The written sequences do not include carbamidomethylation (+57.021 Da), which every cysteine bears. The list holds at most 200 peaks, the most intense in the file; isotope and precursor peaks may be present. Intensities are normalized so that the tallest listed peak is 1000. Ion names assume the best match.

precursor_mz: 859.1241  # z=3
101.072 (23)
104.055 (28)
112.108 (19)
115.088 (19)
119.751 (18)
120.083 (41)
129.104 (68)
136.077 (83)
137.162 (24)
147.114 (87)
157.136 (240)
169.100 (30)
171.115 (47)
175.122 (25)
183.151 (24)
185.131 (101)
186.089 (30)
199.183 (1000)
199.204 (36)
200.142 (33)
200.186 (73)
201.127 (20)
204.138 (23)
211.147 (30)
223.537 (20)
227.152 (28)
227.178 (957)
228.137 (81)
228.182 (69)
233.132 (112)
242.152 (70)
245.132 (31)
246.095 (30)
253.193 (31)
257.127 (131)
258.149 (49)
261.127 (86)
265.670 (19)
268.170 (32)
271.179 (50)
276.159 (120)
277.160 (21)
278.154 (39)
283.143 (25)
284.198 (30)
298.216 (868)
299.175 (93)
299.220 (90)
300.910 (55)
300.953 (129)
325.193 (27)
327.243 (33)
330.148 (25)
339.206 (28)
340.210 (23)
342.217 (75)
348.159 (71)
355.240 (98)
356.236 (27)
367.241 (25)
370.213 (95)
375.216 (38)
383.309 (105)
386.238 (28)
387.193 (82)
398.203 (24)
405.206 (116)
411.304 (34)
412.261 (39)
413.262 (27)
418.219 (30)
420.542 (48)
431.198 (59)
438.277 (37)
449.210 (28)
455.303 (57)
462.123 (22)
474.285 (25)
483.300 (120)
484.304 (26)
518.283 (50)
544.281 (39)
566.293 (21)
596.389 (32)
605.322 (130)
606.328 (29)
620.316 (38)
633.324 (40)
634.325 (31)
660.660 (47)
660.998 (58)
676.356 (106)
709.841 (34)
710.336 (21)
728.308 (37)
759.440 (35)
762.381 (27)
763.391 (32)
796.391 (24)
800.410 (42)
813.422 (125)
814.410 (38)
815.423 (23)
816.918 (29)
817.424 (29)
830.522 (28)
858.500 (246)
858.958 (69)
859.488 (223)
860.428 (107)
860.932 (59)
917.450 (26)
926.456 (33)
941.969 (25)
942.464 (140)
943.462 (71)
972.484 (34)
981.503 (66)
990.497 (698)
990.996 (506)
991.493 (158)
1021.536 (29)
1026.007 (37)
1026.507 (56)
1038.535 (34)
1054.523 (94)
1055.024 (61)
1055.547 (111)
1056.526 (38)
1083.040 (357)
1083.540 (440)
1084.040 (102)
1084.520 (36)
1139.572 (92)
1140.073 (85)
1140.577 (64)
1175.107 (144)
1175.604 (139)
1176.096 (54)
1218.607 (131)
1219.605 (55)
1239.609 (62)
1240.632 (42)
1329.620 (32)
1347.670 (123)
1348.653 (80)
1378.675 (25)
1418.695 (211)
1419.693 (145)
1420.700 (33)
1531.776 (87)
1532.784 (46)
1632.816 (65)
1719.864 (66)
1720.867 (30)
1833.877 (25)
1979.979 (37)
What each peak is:
| m/z | ion |
|---|---|
| 147.114 | y(1) |
| 276.159 | y(2) |
| 405.206 | y(3) |
| 518.283 | y(4) |
| 605.322 | y(5) |
| 676.356 | y(6) |
| 813.422 | y(7) |
| 942.464 | y(8) |
| 1055.547 | y(9) |
| 1218.607 | y(10) |
| 1347.670 | y(11) |
| 1418.695 | y(12) |
| 709.841 | y(12)++ |
| 1531.776 | y(13) |
| 1632.816 | y(14) |
| 816.918 | y(14)++ |
| 1719.864 | y(15) |
| 941.969 | y(16)++ |
| 1979.979 | y(17) |
| 990.497 | y(17)++ |
| 1026.007 | y(18)++ |
| 1054.523 | y(19)++ |
| 1083.040 | y(20)++ |
| 1139.572 | y(21)++ |
| 1175.107 | y(22)++ |
| 227.178 | b(2) |
| 298.216 | b(3) |
| 411.304 | b(4) |
| 596.389 | b(7) |
| 129.104 | y(1)-H2O |
| 258.149 | y(2)-H2O |
| 387.193 | y(3)-H2O |
| 796.391 | y(7)-NH3 |
| 398.203 | y(7)-H2O++ |
| 1038.535 | y(9)-NH3 |
| 981.503 | y(17)-H2O++ |
| 199.183 | a(2) |
| 383.309 | a(4) |
| 157.136 | internal IA-CO |
| 169.100 | internal AP |
| 171.115 | internal IG |
| 185.131 | internal IA |
| 186.089 | internal GGA |
| 201.127 | internal SI |
| 228.137 | internal IGG |
| 233.132 | internal PY-CO |
| 242.152 | internal AIG |
| 261.127 | internal PY |
| 277.160 | internal YL |
| 283.143 | internal GGAP |
| 299.175 | internal AIGG |
| 330.148 | internal PYS-H2O |
| 348.159 | internal PYS |
| 355.240 | internal IAIG |
| 449.210 | internal PYST |
| 136.077 | immonium Y |
| 200.186 | a(2) isotope |
| 228.182 | b(2) isotope |
| 299.220 | b(3) isotope |
| 606.328 | y(5) isotope |
| 710.336 | y(12)++ isotope |
| 817.424 | y(14)++ isotope |
| 943.462 | y(8) isotope |
| 990.996 | y(17)++ isotope |
| 991.493 | y(17)++ 2nd isotope |
| 1026.507 | y(18)++ isotope |
| 1055.024 | y(19)++ isotope |
| 1083.540 | y(20)++ isotope |
| 1084.040 | y(20)++ 2nd isotope |
| 1140.073 | y(21)++ isotope |
| 1140.577 | y(21)++ 2nd isotope |
| 1175.604 | y(22)++ isotope |
| 1176.096 | y(22)++ 2nd isotope |
| 1219.605 | y(10) isotope |
| 1419.693 | y(12) isotope |
| 1420.700 | y(12) 2nd isotope |
| 1532.784 | y(13) isotope |
| 1720.867 | y(15) isotope |
Call: LIAIGGAPYSTLAEYLEHASIEEK (confidence 99%)
Theoretical neutral mass: 2574.3217 Da | Source protein: DNA starvation/stationary phase protection protein (CKN69_08955, A0A7Z8CXW3) | Location: 63-86 | Observed mass: 2574.350 Da | Order not fixed by the main ion series: none

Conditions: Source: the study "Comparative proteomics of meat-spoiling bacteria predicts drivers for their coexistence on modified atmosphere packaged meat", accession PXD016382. Recorded for this sample: material: bacterial cells; medium: meat simulation medium; time: exponential growth phase. Protease: trypsin. The spectra come from Q Exactive HF-X, and fragmentation was by HCD.